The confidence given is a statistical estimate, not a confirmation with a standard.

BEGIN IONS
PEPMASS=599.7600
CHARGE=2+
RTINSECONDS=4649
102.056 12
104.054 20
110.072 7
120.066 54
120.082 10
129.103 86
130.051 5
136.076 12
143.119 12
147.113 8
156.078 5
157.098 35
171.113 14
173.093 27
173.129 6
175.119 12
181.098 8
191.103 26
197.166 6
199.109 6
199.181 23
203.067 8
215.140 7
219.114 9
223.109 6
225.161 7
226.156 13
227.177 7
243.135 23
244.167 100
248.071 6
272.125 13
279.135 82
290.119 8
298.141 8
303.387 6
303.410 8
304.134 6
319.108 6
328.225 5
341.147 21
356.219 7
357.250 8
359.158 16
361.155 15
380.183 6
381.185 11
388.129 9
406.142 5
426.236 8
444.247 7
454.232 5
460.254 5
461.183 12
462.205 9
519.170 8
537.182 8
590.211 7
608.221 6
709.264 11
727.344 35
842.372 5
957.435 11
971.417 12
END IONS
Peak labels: y1 (120.07) | y2 (191.10) | b2 (157.10) | b3 (272.13) | b4 (359.16) | y1-18 (102.06) | y2-18 (173.09) | y3-18 (304.13) | y4-18 (361.16) | y5-18 (462.21) | y7-18 (709.26) | b4-18 (341.15) | b5-18 (454.23) | a2 (129.10) | internal TGM (290.12) | internal C[Carbamidomethyl]TG (319.11) | internal SC[Carbamidomethyl]TG (406.14) | imm(M) (104.05)
First choice: GVDSISC[Carbamidomethyl]TGMAT - 0.90
Molecular formula: C46H79N13O20S2
Intensity explained: 39%
Bond coverage: 5 of 11
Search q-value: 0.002
From protein: Aconitate hydratase, mitochondrial (mAcon1, Q9VIE8)
Residues: 278-289
Specificity: one end was not made by the enzyme
Order taken from the database: G1-V2, I5-M10

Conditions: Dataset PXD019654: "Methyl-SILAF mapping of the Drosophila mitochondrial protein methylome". Taxon: Drosophila melanogaster. The digest was prepared with trypsin. Fragmentation | HCD.